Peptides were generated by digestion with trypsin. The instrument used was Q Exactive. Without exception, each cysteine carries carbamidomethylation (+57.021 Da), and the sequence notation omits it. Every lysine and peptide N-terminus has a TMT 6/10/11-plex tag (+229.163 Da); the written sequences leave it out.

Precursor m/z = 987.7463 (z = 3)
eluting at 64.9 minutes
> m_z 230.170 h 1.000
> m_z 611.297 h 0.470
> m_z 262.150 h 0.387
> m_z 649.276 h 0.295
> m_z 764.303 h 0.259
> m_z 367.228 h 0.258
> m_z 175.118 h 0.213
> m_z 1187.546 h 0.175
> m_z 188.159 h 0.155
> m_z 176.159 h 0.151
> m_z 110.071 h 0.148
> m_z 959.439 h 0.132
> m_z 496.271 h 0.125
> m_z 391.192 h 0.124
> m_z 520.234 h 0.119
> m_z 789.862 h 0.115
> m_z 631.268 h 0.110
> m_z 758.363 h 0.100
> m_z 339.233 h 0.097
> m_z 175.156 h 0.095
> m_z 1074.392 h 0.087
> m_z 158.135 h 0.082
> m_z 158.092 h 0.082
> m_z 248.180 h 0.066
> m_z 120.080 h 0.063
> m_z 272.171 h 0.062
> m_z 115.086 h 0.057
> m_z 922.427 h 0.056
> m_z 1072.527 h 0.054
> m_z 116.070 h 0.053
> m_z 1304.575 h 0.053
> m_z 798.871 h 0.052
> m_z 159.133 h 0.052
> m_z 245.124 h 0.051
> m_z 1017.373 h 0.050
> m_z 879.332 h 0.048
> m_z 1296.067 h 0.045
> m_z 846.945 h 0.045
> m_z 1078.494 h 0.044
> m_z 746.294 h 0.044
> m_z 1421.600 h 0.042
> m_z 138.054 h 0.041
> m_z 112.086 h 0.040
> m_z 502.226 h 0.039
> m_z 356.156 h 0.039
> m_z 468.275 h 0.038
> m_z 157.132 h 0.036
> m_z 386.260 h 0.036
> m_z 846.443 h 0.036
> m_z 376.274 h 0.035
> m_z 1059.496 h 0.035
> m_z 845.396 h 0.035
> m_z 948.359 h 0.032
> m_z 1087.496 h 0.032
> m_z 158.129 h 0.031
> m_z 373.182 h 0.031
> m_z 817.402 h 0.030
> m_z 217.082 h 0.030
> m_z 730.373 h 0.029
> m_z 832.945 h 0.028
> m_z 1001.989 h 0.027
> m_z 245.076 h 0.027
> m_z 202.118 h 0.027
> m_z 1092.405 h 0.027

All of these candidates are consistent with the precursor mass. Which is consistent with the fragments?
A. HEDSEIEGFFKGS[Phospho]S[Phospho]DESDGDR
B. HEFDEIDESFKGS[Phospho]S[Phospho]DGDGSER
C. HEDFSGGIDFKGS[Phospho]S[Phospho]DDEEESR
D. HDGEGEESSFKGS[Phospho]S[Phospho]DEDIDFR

Option C, HEDFSGGIDFKGS[Phospho]S[Phospho]DDEEESR.

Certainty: confident
Explained peaks: 230.170 [cleaved tag], 611.297 [b3], 262.150 [y2], 649.276 [y5], 764.303 [y6], 367.228 [b1], 175.118 [y1], 1187.546 [b9], 110.071 [immonium H], 959.439 [b7], 496.271 [b2], 391.192 [y3], 520.234 [y4], 631.268 [y5-H2O], 758.363 [b4], 339.233 [a1], 158.092 [y1-NH3], 120.080 [immonium F], 1072.527 [b8], 245.124 [y2-NH3], 879.332 [y7], 846.945 [b11(2+) M+1], 746.294 [y6-H2O], 112.086 [immonium R-NH3], 502.226 [y4-H2O], 468.275 [a2], 846.443 [b11(2+)], 845.396 [b5], 948.359 [y8-H3PO4], 373.182 [y3-H2O], 817.402 [a5], 217.082 [int. ES], 730.373 [a4], 245.076 [int. ED]